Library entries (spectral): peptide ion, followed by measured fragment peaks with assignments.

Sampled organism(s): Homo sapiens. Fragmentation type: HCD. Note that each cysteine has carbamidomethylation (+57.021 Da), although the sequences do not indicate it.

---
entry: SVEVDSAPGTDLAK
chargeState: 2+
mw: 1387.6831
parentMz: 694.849
mz_values: [102.055,110.071,114.091,120.081,129.102,130.050,136.076,137.117,147.113,155.081,159.113,169.097,183.113,186.123,187.108,201.123,203.103,211.107,218.150,229.118,256.094,256.128,274.103,284.124,288.156,298.140,302.134,316.150,325.149,326.135,327.167,331.233,344.145,351.195,353.146,371.157,387.221,395.157,406.173,413.165,415.221,442.191,446.262,456.202,484.244,537.266,547.308,553.228,555.276,561.267,571.238,573.290,581.232,604.329,670.304,683.370,701.382,772.419,859.453,956.462,974.478,1073.548,1184.571,1202.585]
intensity_values: [61,47,33,17,96,14,36,79,40,16,864,36,99,38,721,162,62,109,34,106,30,19,15,20,17,60,17,430,34,106,17,74,43,36,63,167,15,78,14,57,16,17,38,15,77,19,15,15,85,13,34,42,16,39,16,67,1000,145,235,46,357,170,32,92]
ion: ["Imm-E",null,null,null,"y1-H2O",null,null,null,"y1","int(PG)","a2","b2-H2O",null,null,"b2","y2-NH3",null,"int(VE-H2O)","y2","int(VE)","int(DSA-H2O)","int(SAP)","int(DSA)","int(VDS-H2O)","a3","b3-H2O","int(VDS)","b3",null,"int(EVD-H2O)","int(APGT)","y3","int(EVD)","y7++",null,"int(DSAP)","a4",null,null,null,"b4",null,"y4",null,"int(PGTDL)",null,"y5",null,"int(PGTDLA)",null,null,null,null,"y6","b7-H2O","y7-H2O","y7","y8","y9","y10-H2O","y10","y11","y12-H2O","y12"]
Est. probability: 99%

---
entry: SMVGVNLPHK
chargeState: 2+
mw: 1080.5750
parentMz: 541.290
mz_values: [110.072,129.102,130.086,136.087,143.081,147.113,155.118,157.097,166.061,181.109,182.117,183.113,191.085,192.077,199.144,200.140,207.125,209.103,211.107,219.080,225.099,228.134,235.119,266.160,271.140,278.124,284.172,294.120,296.133,296.161,313.187,356.229,363.214,365.156,370.208,377.156,381.224,382.722,383.166,420.198,432.257,438.211,494.308,496.197,514.209,524.226,571.227,585.277,608.352,613.280,614.275,642.300,652.285,670.295,707.408,741.373,751.351,764.441,766.435,769.365,863.513,883.409,1008.801,1070.488]
intensity_values: [518,368,58,65,855,60,65,249,190,77,247,274,837,199,432,436,65,692,69,751,167,102,444,76,287,62,199,57,103,164,78,78,90,163,76,56,1000,62,161,66,98,81,53,171,214,53,82,67,230,293,88,144,266,762,156,81,80,965,54,361,433,235,59,62]
ion: ["Imm-H","y1-H2O","y1-NH3",null,null,"y1",null,null,null,null,null,null,"a2",null,null,null,null,null,null,"b2",null,null,null,"y2-H2O","int(GVN)",null,"y2",null,null,null,null,null,"y3-H2O",null,"int(VGVN)",null,"y3","y7++",null,null,"y8++",null,"y4",null,null,null,null,null,"y5",null,null,null,null,null,null,null,null,"y7",null,null,"y8",null,null,null]
Est. probability: 90%

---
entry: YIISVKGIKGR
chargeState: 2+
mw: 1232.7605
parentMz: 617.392
mz_values: [110.073,120.082,129.067,129.104,136.077,143.119,147.114,159.093,159.114,171.114,173.130,175.121,199.182,201.089,201.125,212.104,216.100,232.142,240.100,249.162,277.157,282.184,315.043,329.725,338.184,355.212,359.207,360.239,379.259,390.243,391.202,422.775,438.165,445.248,456.177,459.265,470.312,473.323,477.275,479.318,530.346,535.861,551.299,558.338,586.337,608.395,608.887,641.414,658.441,685.406,719.402,757.511,776.409,781.376,790.444,793.425,844.543,892.498,921.432,940.606,948.473,949.466,952.465,957.628]
intensity_values: [41,108,57,231,394,70,52,56,36,74,82,184,71,35,103,47,49,88,115,1000,795,67,45,78,40,43,50,92,77,110,42,298,50,113,71,155,46,64,83,816,699,164,42,52,166,39,68,41,689,101,80,245,39,50,80,79,848,35,53,45,45,48,34,765]
ion: [null,null,null,null,"Imm-Y","int(GI-CO)",null,null,null,"int(GI)","int(IS-CO)","y1",null,null,"int(IS)",null,null,"y2",null,"a2","b2",null,null,"y6++",null,null,null,"y3","y7++","b3",null,"y8++",null,null,null,"b4-H2O","y9-H2O++","y4","b4","y9++","y5","y10++",null,"b5-H2O",null,null,null,"y6-NH3","y6",null,null,"y7",null,null,null,null,"y8",null,null,"y9-NH3",null,null,null,"y9"]
Est. probability: 99%

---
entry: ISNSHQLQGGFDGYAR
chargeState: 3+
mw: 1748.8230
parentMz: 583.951
mz_values: [101.072,103.022,110.072,118.999,120.081,128.107,131.118,134.994,160.043,168.999,173.129,175.119,176.020,178.054,183.113,201.124,203.020,205.036,205.213,205.220,210.026,225.124,240.098,242.150,260.041,262.057,266.052,275.125,294.029,376.707,414.034,427.214,466.242,510.316,554.233,581.269,624.844,643.284,667.317,675.326,689.367,689.868,728.337,738.902,739.402,774.419,774.921,775.364,780.401,785.360,795.376,810.366,810.867,818.879,824.944,825.446,842.381,853.422,925.455,953.413,970.439,1022.503,1083.525,1149.614]
intensity_values: [162,125,638,135,325,233,228,378,156,326,582,347,122,211,172,391,149,279,165,300,505,191,192,472,158,111,225,115,125,163,179,624,549,162,118,486,146,153,272,124,205,237,205,216,240,652,715,234,215,288,156,206,320,934,290,478,1000,849,589,121,252,122,146,126]
ion: ["Imm-Q",null,"Imm-H",null,"Imm-F",null,null,null,null,null,"a2","y1",null,null,"b2-H2O","b2",null,null,null,null,null,null,null,null,null,null,null,null,null,null,null,null,"y4",null,null,"y5",null,null,"b6",null,null,null,"y6",null,null,null,null,"y14++","b7","y7",null,"y15-NH3++","y15-NH3++ M+1","y15++",null,null,"y8",null,null,"y9-NH3","y9","b10","y10",null]
Est. probability: 99%

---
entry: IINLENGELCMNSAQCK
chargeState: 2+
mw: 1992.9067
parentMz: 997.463
mz_values: [129.102,130.086,133.043,147.113,183.113,199.181,200.139,211.108,215.139,226.083,227.175,228.134,243.134,274.123,283.104,289.097,289.132,292.079,296.197,300.156,301.115,307.144,340.151,341.218,357.177,406.121,414.199,417.192,418.175,425.240,426.307,435.202,453.233,454.302,470.260,493.153,506.239,528.240,546.179,564.190,584.304,593.271,623.232,640.256,675.222,690.288,692.245,707.314,753.338,838.354,981.359,1111.470,1240.518,1297.533,1376.529,1394.555,1411.579,1522.598,1523.607,1524.577,1540.620,1654.706,1767.720,1768.724]
intensity_values: [64,32,43,67,73,564,374,69,39,37,427,444,66,36,43,35,58,34,70,34,52,434,49,1000,227,61,57,161,197,68,67,177,51,90,118,35,217,33,40,43,41,370,35,40,32,55,38,316,36,226,84,335,80,240,34,114,250,45,80,35,145,52,36,45]
ion: ["y1-H2O","y1-NH3","Imm-C(cam)","y1",null,"a2","int(IN-CO)",null,"int(LE-CO)",null,"b2","int(IN)","int(LE)","int(LC)","int(ENG-H2O)","int(QC)","y2-H2O","int(CM)",null,"int(GEL)","int(ENG)","y2",null,"b3","int(NLE)","int(CMN)","int(LENG)","y3-H2O","y3-NH3",null,"a4","y3",null,"b4","int(INLE)","int(CMNS)","y4",null,null,null,null,"y5",null,null,null,"y6-NH3",null,"y6",null,"y7","y8-NH3","y9","y10","y11",null,"y12-NH3","y12","y13-H2O","y13-H2O M+1",null,"y13",null,null,null]
Est. probability: 99%

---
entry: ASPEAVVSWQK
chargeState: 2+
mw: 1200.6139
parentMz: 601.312
mz_values: [110.071,113.071,120.081,129.102,130.065,130.086,131.081,136.075,147.113,155.081,159.076,159.091,185.092,195.076,199.107,227.102,238.118,240.134,257.160,258.144,274.118,275.171,298.140,306.990,314.135,315.143,367.163,369.213,385.171,390.211,397.207,402.177,456.207,461.250,466.232,468.280,484.241,496.276,513.273,513.772,522.279,522.861,526.242,537.267,548.281,548.763,553.242,555.279,565.296,566.295,570.267,583.309,596.351,647.350,654.332,671.353,746.417,800.430,817.455,897.445,928.483,932.464,946.496,1043.549]
intensity_values: [13,27,26,77,11,45,85,26,96,13,82,47,12,12,320,468,22,14,53,94,30,98,353,12,24,49,18,91,36,12,195,27,35,125,11,31,37,76,63,74,1000,13,10,27,351,12,12,30,11,25,40,47,10,391,13,12,319,12,676,25,34,11,302,176]
ion: [null,null,null,"y1-H2O",null,"y1-NH3","a2",null,"y1",null,"b2","Imm-W","int(SP)",null,"int(PE-CO)","int(PE)","b3-H2O",null,"y2-H2O","y2-NH3","int(SW)","y2","int(PEA)",null,"int(SPE)","int(WQ)","b4-H2O",null,"b4",null,"int(PEAV)","int(SWQ)","b5","y3",null,null,null,"int(PEAVV)","y9-H2O++","y9-H2O++ M+1","y9++",null,null,"b6-H2O","y4",null,null,"b6",null,null,null,"int(PEAVVS)",null,"y5",null,null,"y6","y7-NH3","y7",null,"y8-H2O",null,"y8","y9"]
Est. probability: 99%